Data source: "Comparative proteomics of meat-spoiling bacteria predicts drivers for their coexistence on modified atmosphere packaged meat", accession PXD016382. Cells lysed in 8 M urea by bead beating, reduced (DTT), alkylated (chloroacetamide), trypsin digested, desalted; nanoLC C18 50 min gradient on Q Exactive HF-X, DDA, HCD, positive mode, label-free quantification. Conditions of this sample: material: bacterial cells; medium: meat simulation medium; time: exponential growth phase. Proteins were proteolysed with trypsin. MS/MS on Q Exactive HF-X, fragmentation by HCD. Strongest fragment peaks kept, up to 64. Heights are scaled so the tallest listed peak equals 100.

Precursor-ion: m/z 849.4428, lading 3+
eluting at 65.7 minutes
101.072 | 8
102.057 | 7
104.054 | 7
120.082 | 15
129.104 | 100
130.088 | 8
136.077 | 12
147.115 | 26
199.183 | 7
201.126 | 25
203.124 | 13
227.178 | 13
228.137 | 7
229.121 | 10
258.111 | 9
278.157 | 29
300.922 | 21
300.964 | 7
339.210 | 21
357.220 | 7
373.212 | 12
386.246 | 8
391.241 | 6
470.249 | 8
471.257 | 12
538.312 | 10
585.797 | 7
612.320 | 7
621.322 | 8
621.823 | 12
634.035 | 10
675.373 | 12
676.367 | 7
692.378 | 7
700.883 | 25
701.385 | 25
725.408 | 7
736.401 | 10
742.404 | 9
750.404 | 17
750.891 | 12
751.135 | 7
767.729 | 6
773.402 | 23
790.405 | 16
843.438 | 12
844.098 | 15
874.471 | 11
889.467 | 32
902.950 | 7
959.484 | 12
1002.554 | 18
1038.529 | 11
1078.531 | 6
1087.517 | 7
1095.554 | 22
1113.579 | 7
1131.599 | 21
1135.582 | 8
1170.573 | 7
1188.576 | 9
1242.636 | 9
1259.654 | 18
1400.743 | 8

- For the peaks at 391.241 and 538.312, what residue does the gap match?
  The residue mass of phenylalanine (F) is 147.068, which matches the gap of 147.071.

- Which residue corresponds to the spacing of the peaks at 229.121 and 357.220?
  gap=128.099; residue=lysine (K); residue mass=128.095

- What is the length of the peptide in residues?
  It has 22 residues.

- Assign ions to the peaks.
  147.115 [y1+], 278.157 [y2+], 391.241 [y3+], 538.312 [y4+], 675.373 [y5+], 790.405 [y6+], 889.467 [y7+], 1002.554 [y8+], 1131.599 [y9+], 1259.654 [y10+], 902.950 [y15++], 959.484 [y16++], 1038.529 [y18++], 1095.554 [y19++], 773.402 [y20+++], 229.121 [b2+], 357.220 [b3+], 471.257 [b4+], 1188.576 [b11+], 1078.531 [b19++], 129.104 [y1-H2O+], 130.088 [y1-NH3+], 1113.579 [y9-H2O+], 1242.636 [y10-NH3+], 621.322 [y10-H2O++], 621.823 [y10-NH3++], 339.210 [b3-H2O+], 1170.573 [b11-H2O+], 585.797 [b11-H2O++], 201.126 [a2+], 843.438 [prec-H2O+++], 228.137 [int(VQ)], 258.111 [int(QE)], 373.212 [int(GTLT)], 101.072 [Imm-Q], 102.057 [Imm-E], 104.054 [Imm-M], 120.082 [Imm-F]

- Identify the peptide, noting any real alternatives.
  DLKNGTLTEESVQEIVDHFIMK
Match probability: 99%